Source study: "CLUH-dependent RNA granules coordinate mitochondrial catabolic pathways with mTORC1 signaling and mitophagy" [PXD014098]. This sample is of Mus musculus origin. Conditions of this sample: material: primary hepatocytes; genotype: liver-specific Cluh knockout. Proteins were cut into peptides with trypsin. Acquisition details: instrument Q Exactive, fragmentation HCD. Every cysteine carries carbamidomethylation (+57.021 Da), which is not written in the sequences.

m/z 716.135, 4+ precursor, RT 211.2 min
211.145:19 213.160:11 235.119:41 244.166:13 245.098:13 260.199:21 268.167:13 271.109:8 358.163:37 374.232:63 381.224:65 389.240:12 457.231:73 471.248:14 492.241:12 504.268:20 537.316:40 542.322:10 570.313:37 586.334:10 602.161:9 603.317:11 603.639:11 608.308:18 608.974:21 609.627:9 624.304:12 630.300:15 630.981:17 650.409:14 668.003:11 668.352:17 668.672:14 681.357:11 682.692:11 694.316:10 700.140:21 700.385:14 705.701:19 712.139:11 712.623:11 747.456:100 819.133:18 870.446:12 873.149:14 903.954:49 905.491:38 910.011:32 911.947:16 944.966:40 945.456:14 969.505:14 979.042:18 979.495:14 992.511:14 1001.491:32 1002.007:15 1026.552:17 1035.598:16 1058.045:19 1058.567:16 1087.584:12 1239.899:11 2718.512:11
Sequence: M(+15.99)PYTNAVIHEVQRFADILPLGVPHK, good
Modifications: oxidation on M1
Bond coverage: 9 of 24
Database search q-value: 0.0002
Taxon: Mus musculus
Precursor neutral mass: 2860.511 Da
Order not fixed by the main ion series: Y3-H9, E10-D16, G21-V22, P23-K25
Peak annotations: 245.098 = b(2), 268.167 = int. PLG, 374.232 = y(7)²⁺, 381.224 = y(3), 537.316 = y(5), 630.300 = b(16)³⁺, 650.409 = y(6), 668.003 = b(17)³⁺, 700.140 = precursor-CH4SO⁴⁺, 700.385 = precursor-CH4SO⁴⁺+i, 705.701 = b(18)³⁺, 747.456 = y(7), 873.149 = y(23)³⁺, 905.491 = y(24)³⁺, 910.011 = y(16)²⁺, 944.966 = b(16)²⁺, 992.511 = b(17)-H2O²⁺, 1001.491 = b(17)²⁺, 1058.045 = b(18)²⁺